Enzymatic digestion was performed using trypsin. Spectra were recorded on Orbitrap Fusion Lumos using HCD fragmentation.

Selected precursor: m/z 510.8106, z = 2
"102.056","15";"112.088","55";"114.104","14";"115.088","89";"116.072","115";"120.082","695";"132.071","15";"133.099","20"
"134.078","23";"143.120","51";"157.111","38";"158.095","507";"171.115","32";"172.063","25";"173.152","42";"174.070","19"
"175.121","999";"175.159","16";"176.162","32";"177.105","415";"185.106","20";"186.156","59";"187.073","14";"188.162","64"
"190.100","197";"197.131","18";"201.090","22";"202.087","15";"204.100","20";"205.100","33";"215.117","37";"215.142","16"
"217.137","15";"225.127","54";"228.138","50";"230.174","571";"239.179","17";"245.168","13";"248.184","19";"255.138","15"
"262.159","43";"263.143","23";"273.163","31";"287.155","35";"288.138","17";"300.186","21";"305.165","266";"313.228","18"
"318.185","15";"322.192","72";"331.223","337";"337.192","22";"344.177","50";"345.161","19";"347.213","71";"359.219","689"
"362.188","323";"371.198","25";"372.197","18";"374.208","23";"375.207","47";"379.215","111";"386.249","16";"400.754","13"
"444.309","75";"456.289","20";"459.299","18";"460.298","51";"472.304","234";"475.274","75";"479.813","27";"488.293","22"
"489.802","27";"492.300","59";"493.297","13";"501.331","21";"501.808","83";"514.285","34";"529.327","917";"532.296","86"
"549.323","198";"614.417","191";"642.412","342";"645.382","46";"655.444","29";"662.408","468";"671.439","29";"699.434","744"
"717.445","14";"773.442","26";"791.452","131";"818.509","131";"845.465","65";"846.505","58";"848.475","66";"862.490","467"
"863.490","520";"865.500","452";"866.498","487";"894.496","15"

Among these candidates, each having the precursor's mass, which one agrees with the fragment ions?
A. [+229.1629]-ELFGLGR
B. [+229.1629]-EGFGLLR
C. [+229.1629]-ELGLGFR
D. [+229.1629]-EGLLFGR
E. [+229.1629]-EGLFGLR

Answer: C
The b and y ion matches total 6 for A, 4 for B, 12 for C, 8 for D and 6 for E.

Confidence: firm, 99%
Fragment matches: {"102.056": "imm(E)", "112.088": "imm(R-NH3)", "120.082": "imm(F)", "143.120": "internal LG-CO", "157.111": "y1-H2O", "158.095": "y1-NH3", "171.115": "internal LG", "175.121": "y1", "177.105": "internal GF-CO", "205.100": "internal GF", "228.138": "internal GLG", "230.174": "tag ion", "305.165": "y2-NH3", "318.185": "internal LGF", "322.192": "y2", "331.223": "a1", "359.219": "b1", "362.188": "y3-NH3", "375.207": "internal GLGF", "379.215": "y3", "444.309": "a2", "472.304": "b2", "475.274": "y4-NH3", "492.300": "y4", "501.331": "a3", "501.808": "p-H2O++", "529.327": "b3", "532.296": "y5-NH3", "549.323": "y5", "614.417": "a4", "642.412": "b4", "645.382": "y6-NH3", "662.408": "y6", "671.439": "a5", "699.434": "b5", "818.509": "a6", "846.505": "b6"}